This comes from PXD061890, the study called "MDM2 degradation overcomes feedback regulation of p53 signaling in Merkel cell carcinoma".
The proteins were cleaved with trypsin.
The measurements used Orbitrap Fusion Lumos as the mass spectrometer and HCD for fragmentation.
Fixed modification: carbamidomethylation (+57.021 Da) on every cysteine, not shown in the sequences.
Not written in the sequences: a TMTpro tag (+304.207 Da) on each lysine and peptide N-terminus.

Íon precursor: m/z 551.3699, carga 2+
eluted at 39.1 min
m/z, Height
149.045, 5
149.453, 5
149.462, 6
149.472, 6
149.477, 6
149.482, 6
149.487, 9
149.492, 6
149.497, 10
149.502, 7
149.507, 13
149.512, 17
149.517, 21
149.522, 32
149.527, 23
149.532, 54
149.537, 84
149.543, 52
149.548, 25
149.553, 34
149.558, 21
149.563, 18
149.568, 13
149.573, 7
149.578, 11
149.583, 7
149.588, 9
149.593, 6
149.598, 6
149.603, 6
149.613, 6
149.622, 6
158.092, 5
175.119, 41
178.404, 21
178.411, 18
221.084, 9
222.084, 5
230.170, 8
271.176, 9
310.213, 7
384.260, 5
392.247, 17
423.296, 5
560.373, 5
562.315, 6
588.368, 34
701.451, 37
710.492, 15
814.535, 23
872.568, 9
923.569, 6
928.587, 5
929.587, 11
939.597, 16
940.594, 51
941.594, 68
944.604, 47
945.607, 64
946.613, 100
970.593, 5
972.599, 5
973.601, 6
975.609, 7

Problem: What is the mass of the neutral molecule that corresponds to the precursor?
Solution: 1100.725 Da, obtained as 2 × (m/z − 1.00728).

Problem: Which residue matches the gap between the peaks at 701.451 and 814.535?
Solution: Taking the difference yields 113.084, in agreement with leucine or isoleucine (L/I), residue mass 113.084.

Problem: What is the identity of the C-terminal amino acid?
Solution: Arginine, R.

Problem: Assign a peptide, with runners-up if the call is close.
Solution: SPVILLR
Match confidence: 95%

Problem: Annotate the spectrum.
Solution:
| m/z | ion |
|---|---|
| 158.092 | y1-NH3 |
| 175.119 | y1 |
| 271.176 | y2-NH3 |
| 384.260 | y3-NH3 |
| 392.247 | b1 |
| 560.373 | a3 |
| 588.368 | b3 |
| 701.451 | b4 |
| 710.492 | y6 |
| 814.535 | b5 |

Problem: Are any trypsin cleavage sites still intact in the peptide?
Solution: The peptide contains none.

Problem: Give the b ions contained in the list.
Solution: b1, b3, b4 and b5.

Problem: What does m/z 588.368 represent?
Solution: The ion b3 gives the peak at m/z 588.368; it corresponds to the first 3 residues (SPV), charge 1+.